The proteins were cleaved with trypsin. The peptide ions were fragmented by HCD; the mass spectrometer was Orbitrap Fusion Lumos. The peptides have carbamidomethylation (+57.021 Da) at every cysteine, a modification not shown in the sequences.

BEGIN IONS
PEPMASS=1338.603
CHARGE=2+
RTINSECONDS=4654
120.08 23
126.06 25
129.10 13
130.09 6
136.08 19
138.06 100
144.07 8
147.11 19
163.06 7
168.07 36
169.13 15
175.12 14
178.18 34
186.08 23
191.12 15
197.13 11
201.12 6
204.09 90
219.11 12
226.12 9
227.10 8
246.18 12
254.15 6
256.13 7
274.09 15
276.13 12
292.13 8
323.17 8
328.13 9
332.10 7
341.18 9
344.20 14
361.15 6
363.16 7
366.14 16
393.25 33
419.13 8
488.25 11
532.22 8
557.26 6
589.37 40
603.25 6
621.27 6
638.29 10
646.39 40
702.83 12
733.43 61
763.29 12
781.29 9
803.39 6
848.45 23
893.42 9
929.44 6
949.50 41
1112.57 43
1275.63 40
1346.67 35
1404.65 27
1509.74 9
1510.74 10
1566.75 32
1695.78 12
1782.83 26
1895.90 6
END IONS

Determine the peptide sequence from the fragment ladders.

Precursor: m/z 1338.603; charge: 2+; neutral mass: 2675.191 Da.

y ladder (C-terminus first), start = water + proton (19.018):
y1 147.11: +128.09 = K
y2 246.18: +99.07 = V
y3 393.25: +147.07 = F
y5 589.37: +196.12 = maybe P + V; order not shown
y6 646.39: +57.02 = G
y7 733.43: +87.04 = S
y8 848.45: +115.02 = D
y9 949.50: +101.05 = T
y10 1112.57: +163.07 = Y
y11 1275.63: +163.06 = Y
y12 1346.67: +71.04 = A
y13 1509.74: +163.07 = Y
y14 1566.75: +57.01 = G
y15 1695.78: +129.03 = E
y16 1782.83: +87.05 = S
y17 1895.90: +113.07 = L/I
Intact peptide (MH+) less the final y ion: 780.30 = residues left unassigned

b series | from N-terminus | start H+ (1.007):
b2 219.11: +218.10 = maybe A + F; order not shown
b3 276.13: +57.02 = G
b4 363.16: +87.03 = S
b ion 621.27: +258.11 = residues left unassigned
b ion 781.29: +160.02 = C(+57.02)

The steps fix [gap 218.10]GS[gap 258.11]CLSEGYAYYTDSG[gap 196.12]FVK, where a mass stands for residues that they leave open. L stands for leucine or isoleucine, which have the same mass.

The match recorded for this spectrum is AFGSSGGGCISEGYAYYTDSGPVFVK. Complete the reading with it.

AF accounts for the 218.10 gap (calc. 218.106).
SGGG accounts for the 258.11 gap (calc. 258.096).
PV accounts for the 196.12 gap (calc. 196.121).
Peptide mass: 2675.185 Da (calculated).

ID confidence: 99%
Assigned peaks: 147.11 [y1] | 246.18 [y2] | 393.25 [y3] | 589.37 [y5] | 646.39 [y6] | 733.43 [y7] | 848.45 [y8] | 949.50 [y9] | 1112.57 [y10] | 1275.63 [y11] | 1346.67 [y12] | 1509.74 [y13] | 1566.75 [y14] | 1695.78 [y15] | 1782.83 [y16] | 1895.90 [y17] | 219.11 [b2] | 276.13 [b3] | 363.16 [b4] | 621.27 [b8] | 781.29 [b9] | 129.10 [y1-H2O] | 130.09 [y1-NH3] | 603.25 [b8-H2O] | 763.29 [b9-H2O] | 191.12 [a2] | 169.13 [internal-PV-CO] | 197.13 [internal-PV] | 201.12 [internal-IS] | 254.15 [internal-GPV] | 292.13 [internal-FGS] | 332.10 [internal-GGGC] | 341.18 [internal-SGPV] | 344.20 [internal-PVF] | 361.15 [internal-CIS] | 120.08 [imm F] | 136.08 [imm Y] | 1510.74 [y13 M+1]